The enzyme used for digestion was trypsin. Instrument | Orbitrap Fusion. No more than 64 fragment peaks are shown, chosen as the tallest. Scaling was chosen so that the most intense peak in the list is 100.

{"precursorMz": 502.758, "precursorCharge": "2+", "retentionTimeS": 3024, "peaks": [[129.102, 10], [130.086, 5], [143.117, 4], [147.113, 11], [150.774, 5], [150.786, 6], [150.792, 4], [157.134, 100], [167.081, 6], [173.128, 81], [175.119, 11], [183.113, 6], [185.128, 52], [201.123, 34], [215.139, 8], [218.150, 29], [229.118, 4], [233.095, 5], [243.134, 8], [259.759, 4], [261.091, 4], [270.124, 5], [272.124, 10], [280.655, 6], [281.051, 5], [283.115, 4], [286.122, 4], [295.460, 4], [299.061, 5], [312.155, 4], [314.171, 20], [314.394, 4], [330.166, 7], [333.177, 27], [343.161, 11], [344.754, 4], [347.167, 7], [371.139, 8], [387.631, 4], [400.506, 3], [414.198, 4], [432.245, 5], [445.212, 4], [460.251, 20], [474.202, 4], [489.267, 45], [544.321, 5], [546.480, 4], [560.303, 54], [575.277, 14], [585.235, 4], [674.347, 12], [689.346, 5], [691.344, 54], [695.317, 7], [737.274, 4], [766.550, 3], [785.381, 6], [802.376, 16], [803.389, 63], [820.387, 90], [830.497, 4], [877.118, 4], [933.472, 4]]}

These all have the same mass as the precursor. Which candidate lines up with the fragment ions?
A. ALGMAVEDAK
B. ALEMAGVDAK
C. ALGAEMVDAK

Candidate B. The number of matched b and y ions is 6 for A, 13 for B and 7 for C.

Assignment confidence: very strong
Ions assigned: 129.102 (y1-H2O), 130.086 (y1-NH3), 147.113 (y1), 157.134 (a2), 185.128 (b2), 201.123 (y2-NH3), 215.139 (internal LE-CO), 218.150 (y2), 233.095 (internal EM-CO), 243.134 (internal LE), 261.091 (internal EM), 272.124 (internal GVD), 280.655 (y6++), 314.171 (b3), 333.177 (y3), 343.161 (internal AGVD), 432.245 (y4), 445.212 (b4), 489.267 (y5), 560.303 (y6), 691.344 (y7), 802.376 (y8-H2O), 820.387 (y8), 933.472 (y9)